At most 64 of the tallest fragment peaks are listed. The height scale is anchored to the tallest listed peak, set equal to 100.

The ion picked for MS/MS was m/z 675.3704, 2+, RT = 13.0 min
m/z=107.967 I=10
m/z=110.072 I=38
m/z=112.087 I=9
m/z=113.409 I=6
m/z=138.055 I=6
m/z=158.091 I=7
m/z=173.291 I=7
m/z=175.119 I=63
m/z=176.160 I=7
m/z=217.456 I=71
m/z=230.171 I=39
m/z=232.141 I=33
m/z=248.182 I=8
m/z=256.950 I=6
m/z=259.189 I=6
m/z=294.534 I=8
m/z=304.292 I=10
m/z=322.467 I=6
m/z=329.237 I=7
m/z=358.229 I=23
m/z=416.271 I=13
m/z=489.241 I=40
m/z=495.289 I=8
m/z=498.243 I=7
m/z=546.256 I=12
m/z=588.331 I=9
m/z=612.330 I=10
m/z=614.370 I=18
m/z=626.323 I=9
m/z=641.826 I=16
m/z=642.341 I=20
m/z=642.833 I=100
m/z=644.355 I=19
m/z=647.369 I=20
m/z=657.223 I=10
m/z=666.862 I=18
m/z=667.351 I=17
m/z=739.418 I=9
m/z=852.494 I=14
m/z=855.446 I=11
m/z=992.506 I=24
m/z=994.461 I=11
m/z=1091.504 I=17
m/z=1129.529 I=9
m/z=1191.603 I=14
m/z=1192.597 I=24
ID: [TMT6plex]-QHMLLHEGR 0.99
Modifications: a TMT 6/10/11-plex tag on the N-terminus
Calculated mass: 1348.7237 Da
Precursor error: +1.9 ppm
Protein's organism: Rattus norvegicus
Residues whose order the peaks leave open: H6-E7
Assignments: 175.119 [y1], 230.171 [cleaved tag], 110.072 [imm(H)], 232.141 [y2], 992.506 [y8], 358.229 [b1], 666.862 [precursor-17(2+)], 852.494 [b5], 855.446 [y7], 112.087 [imm(R-17)], 739.418 [b4], 626.323 [b3], 495.289 [b2], 498.243 [y4], 158.091 [y1-17]

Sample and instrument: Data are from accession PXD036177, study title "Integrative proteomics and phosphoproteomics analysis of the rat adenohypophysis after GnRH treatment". The sample analysed here came from Rattus norvegicus. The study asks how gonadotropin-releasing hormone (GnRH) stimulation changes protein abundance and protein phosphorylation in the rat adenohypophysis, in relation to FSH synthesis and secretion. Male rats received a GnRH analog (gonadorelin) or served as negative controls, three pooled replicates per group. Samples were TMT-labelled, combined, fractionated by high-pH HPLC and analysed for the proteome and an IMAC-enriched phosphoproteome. The sample: material: adenohypophysis; multiplexed conditions: negative control and GnRH (gonadorelin) treated. The proteins had been digested by trypsin. Fragmentation: HCD; instrument: Q Exactive HF.